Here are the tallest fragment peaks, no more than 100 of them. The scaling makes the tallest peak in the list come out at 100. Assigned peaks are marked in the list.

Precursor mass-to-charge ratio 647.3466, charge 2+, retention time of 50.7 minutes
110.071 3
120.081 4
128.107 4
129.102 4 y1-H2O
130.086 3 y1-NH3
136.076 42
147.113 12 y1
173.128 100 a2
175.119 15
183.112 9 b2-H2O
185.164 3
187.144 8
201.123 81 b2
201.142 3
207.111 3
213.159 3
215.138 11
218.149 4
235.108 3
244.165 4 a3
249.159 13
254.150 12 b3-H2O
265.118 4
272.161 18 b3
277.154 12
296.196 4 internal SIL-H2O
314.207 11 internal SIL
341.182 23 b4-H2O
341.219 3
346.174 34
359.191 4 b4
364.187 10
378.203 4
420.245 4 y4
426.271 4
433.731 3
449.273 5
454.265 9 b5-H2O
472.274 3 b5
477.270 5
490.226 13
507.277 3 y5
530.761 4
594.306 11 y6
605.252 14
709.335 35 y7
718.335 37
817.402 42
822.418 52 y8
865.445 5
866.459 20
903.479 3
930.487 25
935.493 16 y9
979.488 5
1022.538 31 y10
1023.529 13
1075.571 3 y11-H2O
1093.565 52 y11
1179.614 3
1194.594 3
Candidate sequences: {"SLASILDSSSSVK": "secure"}
Modifications: none
Chemical formula: C54H96N14O22
Precursor mass error: -2.9 ppm
Matched intensity: 56%
Cleavages seen: 9 of 12
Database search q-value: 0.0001
From protein: Uncharacterized protein JIP4 (JIP4, Q03361)
Residues: 48-60
Protein's organism: Saccharomyces cerevisiae
Order not shown by the fragments: S1-L2, S10-V12

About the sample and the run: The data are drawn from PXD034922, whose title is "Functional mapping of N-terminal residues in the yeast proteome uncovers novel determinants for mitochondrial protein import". The sample was taken from Saccharomyces cerevisiae. Experimental condition: strain: BY4741; material: cells; genotype: NAT3-protein A tagged; treatment: bait Nat3p (NatB); extract: IgG affinity purification of translating ribosomes (sel-TRAP). Cleaved with trypsin. Spectra were acquired by HCD fragmentation; the instrument was Q Exactive.